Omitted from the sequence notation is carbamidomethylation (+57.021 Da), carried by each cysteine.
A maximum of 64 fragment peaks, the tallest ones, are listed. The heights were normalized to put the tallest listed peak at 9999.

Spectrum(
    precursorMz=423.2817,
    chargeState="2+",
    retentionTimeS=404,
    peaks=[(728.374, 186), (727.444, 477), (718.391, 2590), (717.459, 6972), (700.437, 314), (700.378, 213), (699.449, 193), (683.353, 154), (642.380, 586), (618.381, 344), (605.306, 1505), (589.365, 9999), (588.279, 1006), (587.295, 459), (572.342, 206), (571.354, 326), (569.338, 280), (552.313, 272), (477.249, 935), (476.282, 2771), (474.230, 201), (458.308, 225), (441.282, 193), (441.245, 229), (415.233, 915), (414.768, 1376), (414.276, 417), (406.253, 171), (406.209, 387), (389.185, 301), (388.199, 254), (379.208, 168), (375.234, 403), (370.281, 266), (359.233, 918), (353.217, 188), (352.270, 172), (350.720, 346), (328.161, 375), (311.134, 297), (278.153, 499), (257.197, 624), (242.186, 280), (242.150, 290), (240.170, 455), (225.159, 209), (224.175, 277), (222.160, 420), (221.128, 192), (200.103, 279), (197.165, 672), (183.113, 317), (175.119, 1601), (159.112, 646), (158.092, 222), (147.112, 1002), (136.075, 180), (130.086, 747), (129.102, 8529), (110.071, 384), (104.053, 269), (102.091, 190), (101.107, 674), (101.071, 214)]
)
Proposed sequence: KKLTSLR
Confidence: 99%
Not ruled out: none in contention
Calculated monoisotopic mass: 844.5494 Da
Error: -0.7 ppm
Bond coverage: 5 of 6
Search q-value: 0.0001
Protein: Titin (TTN, Q8WZ42)
Species: Homo sapiens
Annotated peaks:
y1	175.119
y3	375.234
y4	476.282
y5	589.365
y6	717.459
y6++	359.233
b2	257.197
b3	370.281
y1-NH3	158.092
y5-H2O	571.354
y5-NH3	572.342
y6-H2O	699.449
y6-NH3	700.437
y6-NH3++	350.720
b2-NH3	240.170
b3-H2O	352.270
a1	101.107
precursor-H2O++	414.276
precursor-NH3++	414.768
internal KL	242.186

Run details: Taxon: Homo sapiens. Conditions of this sample: material: right atrium biopsy; clinical group: mitral valve regurgitation; fraction: 12. Digest: trypsin. Instrument: Q Exactive, HCD.